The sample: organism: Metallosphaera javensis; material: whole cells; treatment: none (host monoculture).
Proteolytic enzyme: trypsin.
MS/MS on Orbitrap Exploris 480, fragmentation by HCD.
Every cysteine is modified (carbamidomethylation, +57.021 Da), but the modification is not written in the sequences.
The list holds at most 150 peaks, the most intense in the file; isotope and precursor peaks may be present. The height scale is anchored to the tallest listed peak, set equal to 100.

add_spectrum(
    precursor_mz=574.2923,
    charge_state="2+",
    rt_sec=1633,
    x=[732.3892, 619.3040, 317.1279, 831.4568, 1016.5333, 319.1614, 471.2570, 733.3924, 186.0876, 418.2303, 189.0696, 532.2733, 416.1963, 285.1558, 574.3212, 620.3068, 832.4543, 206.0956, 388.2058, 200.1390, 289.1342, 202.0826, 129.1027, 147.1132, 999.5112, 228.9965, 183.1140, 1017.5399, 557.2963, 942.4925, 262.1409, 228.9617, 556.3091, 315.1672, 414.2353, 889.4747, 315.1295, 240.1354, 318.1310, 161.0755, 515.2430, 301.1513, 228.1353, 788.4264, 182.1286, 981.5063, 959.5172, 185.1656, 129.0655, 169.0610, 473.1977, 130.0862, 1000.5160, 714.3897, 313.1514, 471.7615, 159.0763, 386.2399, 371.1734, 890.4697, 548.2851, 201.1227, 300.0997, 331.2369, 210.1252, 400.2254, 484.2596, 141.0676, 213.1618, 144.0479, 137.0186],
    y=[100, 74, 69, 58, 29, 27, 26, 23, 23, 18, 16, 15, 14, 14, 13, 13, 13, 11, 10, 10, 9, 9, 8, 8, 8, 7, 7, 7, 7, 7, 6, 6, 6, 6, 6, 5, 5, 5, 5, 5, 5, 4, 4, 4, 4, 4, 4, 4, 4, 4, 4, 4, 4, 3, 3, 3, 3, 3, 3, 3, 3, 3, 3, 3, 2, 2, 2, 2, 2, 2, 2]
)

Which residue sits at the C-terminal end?
That is lysine (K).

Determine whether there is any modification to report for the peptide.
Modifications to report: none.

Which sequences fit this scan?
- MGQVISNVGDK	0.99

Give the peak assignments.
y1 = 147.11 | y2 = 262.14 | y3 = 319.16 | y4 = 418.23 | y5 = 532.27 | y6 = 619.30 | y7 = 732.39 | y8 = 831.46 | y9 = 959.52 | y10 = 1016.53 | b2 = 189.07 | b3 = 317.13 | b4 = 416.20 | y1-H2O = 129.10 | y1-NH3 = 130.09 | y3-H2O = 301.15 | y5-NH3 = 515.24 | y9-NH3 = 942.49 | y9-H2O^2 = 471.26 | y10-NH3 = 999.51 | b3-NH3 = 300.10 | a2 = 161.08 | a3 = 289.13 | int IS-H2O = 183.11 | int VI-CO = 185.17 | int GQ = 186.09 | int QV-CO = 200.14 | int IS = 201.12 | int SN = 202.08 | int VI = 213.16 | int QV = 228.14 | int GQV = 285.16 | int ISN = 315.17 | int VISN = 414.24 | b3 M+1 = 318.13 | y9-H2O^2 M+1 = 471.76 | y6 M+1 = 620.31 | y7 M+1 = 733.39 | y8 M+1 = 832.45 | y10-NH3 M+1 = 1000.52 | y10 M+1 = 1017.54

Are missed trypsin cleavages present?
It has none.